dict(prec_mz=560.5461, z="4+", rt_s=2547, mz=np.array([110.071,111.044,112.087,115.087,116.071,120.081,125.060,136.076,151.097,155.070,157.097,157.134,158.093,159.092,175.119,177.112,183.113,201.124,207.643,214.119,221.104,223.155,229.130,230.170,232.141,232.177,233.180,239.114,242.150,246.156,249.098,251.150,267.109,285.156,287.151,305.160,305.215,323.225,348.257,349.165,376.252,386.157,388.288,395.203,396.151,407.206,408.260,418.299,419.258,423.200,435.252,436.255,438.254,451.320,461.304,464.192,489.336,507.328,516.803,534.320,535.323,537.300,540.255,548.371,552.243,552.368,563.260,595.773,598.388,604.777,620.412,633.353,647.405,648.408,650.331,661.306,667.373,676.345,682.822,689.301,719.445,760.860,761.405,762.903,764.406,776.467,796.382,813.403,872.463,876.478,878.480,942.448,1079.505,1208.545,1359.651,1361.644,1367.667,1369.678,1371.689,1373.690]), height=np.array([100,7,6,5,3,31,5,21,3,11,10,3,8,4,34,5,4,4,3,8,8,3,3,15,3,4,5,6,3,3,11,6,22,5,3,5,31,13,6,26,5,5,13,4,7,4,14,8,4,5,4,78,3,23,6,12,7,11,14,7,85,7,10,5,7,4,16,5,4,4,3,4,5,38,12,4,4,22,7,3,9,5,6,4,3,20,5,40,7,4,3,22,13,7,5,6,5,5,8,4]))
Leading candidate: [TMTpro]-MVLAGVGVEHEHLVDCAR (near certain)
Modified residues: a TMTpro tag on the N-terminus | Formula: C90[13C]7H160N26[15N]2O28S2 | Mass error: -0.9 ppm | Intensity explained: 65% | Bond coverage: 16 of 17 | Source protein: Mitochondrial-processing peptidase subunit alpha (PMPCA, Q10713) | Residues whose order the peaks leave open: G7-V8
Annotated peaks:
110.071 immonium H
535.323 b2
436.255 b1
813.403 y7
648.408 b3
175.119 y1
305.215 tag ion
349.165 y3
676.345 y6
267.109 int(EH)
942.448 y8
776.467 b5
563.260 y5
408.260 a1
1079.505 y9
464.192 y4
249.098 int(EH-H2O)
507.328 a2
540.255 y9^2
157.097 int(GV)
719.445 b4
158.093 y1-NH3
214.119 int(GVG)
1208.545 y10
682.822 y12^2
396.151 int(EHE)
112.087 immonium R-NH3
251.150 int(HL)
239.114 int(EH-CO)
595.773 y10-H2O^2
796.382 y15^2
285.156 int(AGVG)
423.200 int(GVEH)
760.860 y14^2
407.206 y7^2
604.777 y10^2
229.130 y2-NH3
223.155 int(HL-CO)
246.156 y2
620.412 a3
242.150 int(LAG)

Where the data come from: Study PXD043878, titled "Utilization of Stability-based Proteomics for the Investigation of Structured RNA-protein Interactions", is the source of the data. The sample is from Homo sapiens. Sample conditions: strain: LNCaP; material: nuclear lysate. The digest was prepared with trypsin. The instrument in this experiment was Orbitrap Exploris 480; ions were fragmented by HCD.